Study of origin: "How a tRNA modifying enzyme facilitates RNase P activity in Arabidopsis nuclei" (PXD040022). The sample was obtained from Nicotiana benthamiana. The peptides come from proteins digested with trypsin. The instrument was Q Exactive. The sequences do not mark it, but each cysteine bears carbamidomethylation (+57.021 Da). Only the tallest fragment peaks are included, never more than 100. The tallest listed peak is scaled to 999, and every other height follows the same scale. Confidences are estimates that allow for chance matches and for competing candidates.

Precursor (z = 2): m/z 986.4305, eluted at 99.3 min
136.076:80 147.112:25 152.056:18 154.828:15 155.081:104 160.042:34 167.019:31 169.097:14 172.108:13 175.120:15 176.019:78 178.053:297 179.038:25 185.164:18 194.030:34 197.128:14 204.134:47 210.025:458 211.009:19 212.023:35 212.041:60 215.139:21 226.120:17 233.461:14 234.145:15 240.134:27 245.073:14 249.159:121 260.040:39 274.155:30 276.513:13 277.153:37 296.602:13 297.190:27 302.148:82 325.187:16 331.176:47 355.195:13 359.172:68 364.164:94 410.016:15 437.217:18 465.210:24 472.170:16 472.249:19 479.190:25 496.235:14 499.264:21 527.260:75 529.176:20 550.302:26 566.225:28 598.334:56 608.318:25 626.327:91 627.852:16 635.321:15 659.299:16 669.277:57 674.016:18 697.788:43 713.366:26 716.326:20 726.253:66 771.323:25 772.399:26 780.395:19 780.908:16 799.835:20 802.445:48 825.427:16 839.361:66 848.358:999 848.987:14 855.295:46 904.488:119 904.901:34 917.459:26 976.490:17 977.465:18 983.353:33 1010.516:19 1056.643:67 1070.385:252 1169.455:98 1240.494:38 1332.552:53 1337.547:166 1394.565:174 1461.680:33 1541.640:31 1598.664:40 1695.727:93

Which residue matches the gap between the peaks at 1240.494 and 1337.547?
The spacing comes out at 97.053. That corresponds to proline (P), residue mass 97.053.

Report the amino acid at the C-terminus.
Lysine (K)

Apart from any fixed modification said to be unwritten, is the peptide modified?
No, there is none to report.

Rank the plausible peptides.
YLPGFGPAVSQECSDCGK (prob. 0.99)

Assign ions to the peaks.
ion	m/z
imm(Y)	136.08
y1	147.11
int(PG)	155.08
int(PA)	169.10
y2	204.13
int(GPA)	226.12
a2	249.16
b2	277.15
int(PGF)	302.15
int(GPAV)	325.19
int(PAVS)	355.20
int(PGFG)	359.17
y3	364.16
y4	479.19
int(PGFGPA)	527.26
y5	566.23
b6	635.32
y12²⁺	669.28
y13²⁺	697.79
y6	726.25
y14²⁺	771.32
y15²⁺	799.84
y16-H2O²⁺	839.36
y16²⁺	848.36
y7	855.30
y17²⁺	904.90
y8	983.35
y9	1070.39
y10	1169.46
y11	1240.49
y12	1337.55
y13	1394.57
y14	1541.64
y15	1598.66
y16	1695.73

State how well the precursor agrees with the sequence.
Taking 986.4324 as the calculated m/z, the error equals -1.9 ppm.